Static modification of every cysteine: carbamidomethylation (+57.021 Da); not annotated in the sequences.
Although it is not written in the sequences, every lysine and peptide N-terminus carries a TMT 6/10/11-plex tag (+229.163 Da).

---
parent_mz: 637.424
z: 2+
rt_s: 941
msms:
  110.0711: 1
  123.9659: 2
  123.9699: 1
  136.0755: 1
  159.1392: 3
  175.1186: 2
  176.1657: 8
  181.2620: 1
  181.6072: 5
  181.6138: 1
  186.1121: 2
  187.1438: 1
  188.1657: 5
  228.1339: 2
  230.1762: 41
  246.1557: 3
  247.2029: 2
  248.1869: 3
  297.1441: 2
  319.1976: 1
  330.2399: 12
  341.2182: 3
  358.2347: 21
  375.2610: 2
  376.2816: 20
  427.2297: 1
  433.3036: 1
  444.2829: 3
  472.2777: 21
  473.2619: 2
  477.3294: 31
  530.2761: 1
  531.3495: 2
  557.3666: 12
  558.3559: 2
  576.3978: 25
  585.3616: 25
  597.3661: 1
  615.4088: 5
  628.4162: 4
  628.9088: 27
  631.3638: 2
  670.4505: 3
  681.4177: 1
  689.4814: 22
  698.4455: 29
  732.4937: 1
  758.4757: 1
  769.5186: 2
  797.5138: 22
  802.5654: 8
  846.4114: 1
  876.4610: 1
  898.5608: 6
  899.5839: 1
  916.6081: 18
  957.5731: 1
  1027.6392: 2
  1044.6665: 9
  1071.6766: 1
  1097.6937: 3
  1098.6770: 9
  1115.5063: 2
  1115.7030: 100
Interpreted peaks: y1 = 376.28, y2 = 477.33, y3 = 576.40, y4 = 689.48, y5 = 802.57, y6 = 916.61, b1 = 358.23, b2 = 472.28, b3 = 585.36, b4 = 698.45, b5 = 797.51, b6 = 898.56, y6-NH3 = 899.58, b4-NH3 = 681.42, a1 = 330.24, a2 = 444.28, a3 = 557.37, a4 = 670.45, a5 = 769.52, p-H2O++ = 628.42, p-NH3++ = 628.91
Sequence: QNLLVTK - 99%
Matched intensity: 56%; Specificity: one end was not made by the enzyme; Order taken from the database: none

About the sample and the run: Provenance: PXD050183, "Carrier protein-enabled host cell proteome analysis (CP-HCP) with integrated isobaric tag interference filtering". Taxonomy: Escherichia coli. Sample details: strain: DH5-alpha; material: cell lysate digest; medium: LB broth. Proteolytic enzyme: trypsin. Acquired on Orbitrap Fusion with HCD.